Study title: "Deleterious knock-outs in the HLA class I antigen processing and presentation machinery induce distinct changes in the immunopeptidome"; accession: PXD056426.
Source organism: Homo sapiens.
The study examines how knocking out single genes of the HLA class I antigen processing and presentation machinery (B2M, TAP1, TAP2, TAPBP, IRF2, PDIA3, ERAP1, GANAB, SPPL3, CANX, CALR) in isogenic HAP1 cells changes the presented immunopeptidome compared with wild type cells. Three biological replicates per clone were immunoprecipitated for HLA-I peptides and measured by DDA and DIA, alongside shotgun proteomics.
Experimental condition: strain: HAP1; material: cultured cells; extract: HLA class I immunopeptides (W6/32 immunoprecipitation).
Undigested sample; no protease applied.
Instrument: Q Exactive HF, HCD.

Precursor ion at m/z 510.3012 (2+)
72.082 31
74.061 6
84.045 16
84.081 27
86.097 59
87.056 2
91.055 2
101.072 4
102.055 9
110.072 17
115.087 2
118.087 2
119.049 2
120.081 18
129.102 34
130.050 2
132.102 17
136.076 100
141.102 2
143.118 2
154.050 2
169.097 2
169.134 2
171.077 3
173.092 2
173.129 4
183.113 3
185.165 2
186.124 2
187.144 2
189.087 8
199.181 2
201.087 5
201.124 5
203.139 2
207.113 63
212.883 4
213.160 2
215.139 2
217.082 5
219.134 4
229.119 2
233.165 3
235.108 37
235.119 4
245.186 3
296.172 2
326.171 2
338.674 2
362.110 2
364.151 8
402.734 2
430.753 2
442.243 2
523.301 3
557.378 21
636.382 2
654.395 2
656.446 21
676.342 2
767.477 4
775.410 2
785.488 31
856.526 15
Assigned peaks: immonium V 72.082; immonium E-H2O 84.045; immonium L/I 86.097; immonium E 102.055; y1 132.102; immonium Y 136.076; int AE-CO 173.092; int VL-CO 185.165; int AE 201.087; int EV-CO 201.124; a2 207.113; int VL 213.160; int EV 229.119; b2 235.108; y2 245.186; b6++ 338.674; b3 364.151; int EVGR 442.243; y5 557.378; y6 656.446; b6 676.342; y7-H2O 767.477; b7 775.410; y7 785.488; y8 856.526
Proposed peptide: YAEVGRVLL [almost certain, 99%]
Elemental formula: C47H78N12O13; Monoisotopic mass: 1018.5811 Da; Precursor mass error: +6.6 ppm; Explained intensity: 71%; Bond coverage: 7 of 8; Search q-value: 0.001; Neutral mass: 1018.588 Da